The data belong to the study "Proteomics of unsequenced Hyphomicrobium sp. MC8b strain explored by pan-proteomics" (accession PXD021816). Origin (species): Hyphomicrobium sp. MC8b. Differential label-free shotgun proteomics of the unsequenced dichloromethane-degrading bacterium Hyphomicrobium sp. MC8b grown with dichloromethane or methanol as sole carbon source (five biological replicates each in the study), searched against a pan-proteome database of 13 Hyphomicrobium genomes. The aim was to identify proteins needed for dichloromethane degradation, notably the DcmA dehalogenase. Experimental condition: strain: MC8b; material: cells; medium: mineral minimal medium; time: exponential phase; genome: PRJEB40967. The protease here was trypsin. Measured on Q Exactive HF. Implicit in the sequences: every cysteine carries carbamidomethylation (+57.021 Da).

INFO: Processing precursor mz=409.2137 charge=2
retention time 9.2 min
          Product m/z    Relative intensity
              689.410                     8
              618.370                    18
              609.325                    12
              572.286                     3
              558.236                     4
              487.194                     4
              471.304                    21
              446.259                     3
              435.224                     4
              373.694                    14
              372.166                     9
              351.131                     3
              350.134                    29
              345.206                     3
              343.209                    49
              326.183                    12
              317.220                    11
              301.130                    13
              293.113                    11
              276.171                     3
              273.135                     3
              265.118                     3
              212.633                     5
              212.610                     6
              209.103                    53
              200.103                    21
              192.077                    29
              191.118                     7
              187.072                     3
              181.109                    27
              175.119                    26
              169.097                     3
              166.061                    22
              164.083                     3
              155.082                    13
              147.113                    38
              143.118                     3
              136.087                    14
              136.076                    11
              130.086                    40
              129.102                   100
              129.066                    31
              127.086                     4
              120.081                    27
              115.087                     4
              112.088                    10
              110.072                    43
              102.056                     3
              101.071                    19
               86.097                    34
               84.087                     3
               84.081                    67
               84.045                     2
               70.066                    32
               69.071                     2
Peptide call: AHYEGIK (confidence 99%)
Modifications: none | Molecular formula: C37H56N10O11 | Monoisotopic mass: 816.4130 Da | Bonds covered: 6 of 6 | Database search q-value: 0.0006 | Stretches of unproven order: none
Identified fragments:
129.102 → y1-H2O
84.081 → imm. K-NH3
209.103 → b2
110.072 → imm. H
130.086 → y1-NH3
147.113 → y1
86.097 → imm. L/I
350.134 → YEG internal
181.109 → a2
373.694 → y6++
609.325 → y5
136.076 → imm. Y
317.220 → y3
372.166 → b3
487.194 → HYEG internal
558.236 → b5
446.259 → y4
102.056 → imm. E
84.045 → imm. E-H2O
Probably co-isolated: GAAFKPAR, charge 2, m/z 409.24; its peaks: b2 129.066, y1 175.119, b3 200.103, y3 343.209, y4 471.304, y5 618.370, y6 689.410